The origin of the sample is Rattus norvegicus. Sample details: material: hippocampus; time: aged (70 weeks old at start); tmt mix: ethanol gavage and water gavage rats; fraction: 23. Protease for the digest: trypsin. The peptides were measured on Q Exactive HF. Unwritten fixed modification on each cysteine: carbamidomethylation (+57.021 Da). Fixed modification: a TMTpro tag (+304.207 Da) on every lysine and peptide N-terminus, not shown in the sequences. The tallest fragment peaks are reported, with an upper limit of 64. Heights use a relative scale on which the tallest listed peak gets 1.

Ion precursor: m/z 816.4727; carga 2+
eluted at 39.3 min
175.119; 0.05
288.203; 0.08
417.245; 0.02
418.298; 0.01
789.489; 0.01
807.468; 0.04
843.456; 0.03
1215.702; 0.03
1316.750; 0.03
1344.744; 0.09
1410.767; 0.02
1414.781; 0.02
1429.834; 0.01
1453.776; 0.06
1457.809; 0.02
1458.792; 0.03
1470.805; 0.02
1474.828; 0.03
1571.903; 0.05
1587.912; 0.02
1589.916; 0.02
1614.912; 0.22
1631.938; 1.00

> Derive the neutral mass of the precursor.
A neutral mass of 1630.931 Da follows from (m/z − 1.00728) × 2.

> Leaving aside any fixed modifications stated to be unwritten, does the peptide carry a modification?
No, none.

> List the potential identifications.
LSQRPTVEELR
Certainty: 99%

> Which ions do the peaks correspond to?
| m/z | ion |
|---|---|
| 175.12 | y1 |
| 288.20 | y2 |
| 417.25 | y3 |
| 418.30 | b1 |
| 789.49 | b4 |
| 807.47 | precursor-H2O++ |
| 843.46 | y7 |
| 1215.70 | b8 |
| 1316.75 | a9 |
| 1344.74 | b9 |
| 1631.94 | precursor |

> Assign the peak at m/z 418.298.
Identity of m/z 418.298: b1 - the first residue (L), charge 1+.

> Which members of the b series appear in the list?
b1, b4, b8 and b9.

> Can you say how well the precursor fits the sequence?
The computed m/z is 816.4736; the error is therefore -1.1 ppm.

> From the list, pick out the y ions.
y1, y2, y3 and y7.